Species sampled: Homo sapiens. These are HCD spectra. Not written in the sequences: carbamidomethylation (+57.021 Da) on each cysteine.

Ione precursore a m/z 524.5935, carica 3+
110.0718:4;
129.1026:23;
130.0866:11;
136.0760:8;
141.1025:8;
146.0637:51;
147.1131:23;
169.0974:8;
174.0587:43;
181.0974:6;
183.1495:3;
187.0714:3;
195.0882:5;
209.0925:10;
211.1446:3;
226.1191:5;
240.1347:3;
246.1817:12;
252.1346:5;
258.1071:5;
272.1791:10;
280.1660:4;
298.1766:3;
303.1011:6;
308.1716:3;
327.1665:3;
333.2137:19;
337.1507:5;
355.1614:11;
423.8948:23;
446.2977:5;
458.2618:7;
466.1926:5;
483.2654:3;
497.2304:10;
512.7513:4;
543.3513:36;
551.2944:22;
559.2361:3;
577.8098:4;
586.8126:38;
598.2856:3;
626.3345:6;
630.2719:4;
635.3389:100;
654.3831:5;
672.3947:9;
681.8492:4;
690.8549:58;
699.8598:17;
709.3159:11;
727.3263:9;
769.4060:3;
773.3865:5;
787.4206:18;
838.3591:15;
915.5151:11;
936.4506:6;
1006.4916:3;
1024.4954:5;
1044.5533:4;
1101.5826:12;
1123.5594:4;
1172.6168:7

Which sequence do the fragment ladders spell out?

Neutral mass 1570.759 Da (precursor m/z 524.5935, 3+).

y ions, from the C-terminus, starting at water plus a proton (19.018):
y1 147.1131: +128.0953 = K
y2 246.1817: +99.0686 = V
y3 333.2137: +87.0320 = S
y4 446.2977: +113.0840 = L/I
y5 543.3513: +97.0536 = P
y6 672.3947: +129.0434 = E
y7 787.4206: +115.0259 = D
y8 915.5151: +128.0945 = K
y9 1044.5533: +129.0382 = E
y10 1101.5826: +57.0293 = G
y11 1172.6168: +71.0342 = A
From the last y ion to the intact peptide (MH+): 399.15 = an unassigned stretch

For the b series, read from the N-terminus and start from a proton (1.007):
b1 174.0587: +173.0514 = M with the terminal +42.01
b2 303.1011: +129.0424 = E

Across the two ladders, b 303.1011 to the complement of y 1172.6168: 97.06 = P

The peptide that matches is [Acetyl]-MEPAGEKDEPLSVK, with a calculated mass of 1570.755 Da. Caveat: nothing in these steps tells L from I.

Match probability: 0.99
Peak labels:
- y1-H2O, 129.1026
- y1-NH3, 130.0866
- int. PA-CO, 141.1025
- a1, 146.0637
- y1, 147.1131
- int. PA, 169.0974
- b1, 174.0587
- int. PL-CO, 183.1495
- int. GE, 187.0714
- int. PL, 211.1446
- int. PAG, 226.1191
- y2, 246.1817
- int. AGE, 258.1071
- y5^2, 272.1791
- int. PLS-H2O, 280.1660
- int. PLS, 298.1766
- b2, 303.1011
- y3, 333.2137
- int. EPAG, 355.1614
- y12^3, 423.8948
- y4, 446.2977
- y8^2, 458.2618
- y5, 543.3513
- y10^2, 551.2944
- y11-H2O^2, 577.8098
- y11^2, 586.8126
- int. PAGEKD, 598.2856
- y12-H2O^2, 626.3345
- y12^2, 635.3389
- y6-H2O, 654.3831
- y6, 672.3947
- y13-H2O^2, 690.8549
- y13^2, 699.8598
- y7-H2O, 769.4060
- y7, 787.4206
- y8, 915.5151
- y9, 1044.5533
- y10, 1101.5826
- y11, 1172.6168